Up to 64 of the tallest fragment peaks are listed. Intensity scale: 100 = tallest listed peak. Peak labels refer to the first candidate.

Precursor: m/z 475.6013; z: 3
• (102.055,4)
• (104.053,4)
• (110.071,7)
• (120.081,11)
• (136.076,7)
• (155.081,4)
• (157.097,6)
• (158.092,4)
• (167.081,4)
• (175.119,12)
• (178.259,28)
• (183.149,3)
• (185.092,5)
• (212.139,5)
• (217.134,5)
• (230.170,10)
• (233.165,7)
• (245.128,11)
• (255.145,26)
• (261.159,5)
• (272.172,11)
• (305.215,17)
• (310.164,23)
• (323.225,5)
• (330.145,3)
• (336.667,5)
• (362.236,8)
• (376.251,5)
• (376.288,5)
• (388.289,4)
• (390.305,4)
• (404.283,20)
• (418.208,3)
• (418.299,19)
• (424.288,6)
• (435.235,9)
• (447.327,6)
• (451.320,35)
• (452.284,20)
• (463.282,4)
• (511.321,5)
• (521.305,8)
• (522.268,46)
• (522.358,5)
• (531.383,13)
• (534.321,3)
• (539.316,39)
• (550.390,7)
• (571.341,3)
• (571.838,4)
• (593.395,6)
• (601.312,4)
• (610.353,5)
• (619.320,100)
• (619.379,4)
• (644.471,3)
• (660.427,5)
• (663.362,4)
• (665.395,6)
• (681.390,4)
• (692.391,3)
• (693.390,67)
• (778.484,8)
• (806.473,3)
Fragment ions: 175.119 (y1 +R), 272.172 (y2 +P), 435.235 (y3 +Y), 522.268 (y4 +S), 619.320 (y5 +P), 310.164 (y5^2+), 452.284 (b1 +[TMTpro]-F), 539.316 (b2 +S), 693.390 (b4 +PG), 806.473 (b5 +I), 158.092 (y1-17), 255.145 (y2-17), 418.208 (y3-17), 601.312 (y5-18), 521.305 (b2-18), 424.288 (a1), 511.321 (a2), 665.395 (a4), 778.484 (a5), 155.081 (int(PG)), 157.097 (int(SP-28)), 167.081 (int(SP-18)), 185.092 (int(SP)), 120.081 (immonium F), 136.076 (immonium Y), 305.215 (cleaved tag)
Top candidate: [TMTpro]-FSPGIPSYPR (0.99)
Modified residues: a TMTpro tag on the N-terminus
Molecular formula: C61[13C]7H102N14[15N]2O17
Calculated monoisotopic mass: 1423.7784 Da
Explained intensity: 62%
Cleavages seen: 8 of 9
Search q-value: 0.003
Taxon: Mus musculus
Precursor neutral mass: 1423.782 Da
Stretches of unproven order: P3-G4

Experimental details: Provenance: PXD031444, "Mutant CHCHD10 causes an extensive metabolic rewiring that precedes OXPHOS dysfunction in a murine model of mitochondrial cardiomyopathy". The sample was prepared from Mus musculus. Sample details: material: heart. Digest: trypsin. Mass spectrometer Orbitrap Fusion Lumos, fragmentation HCD.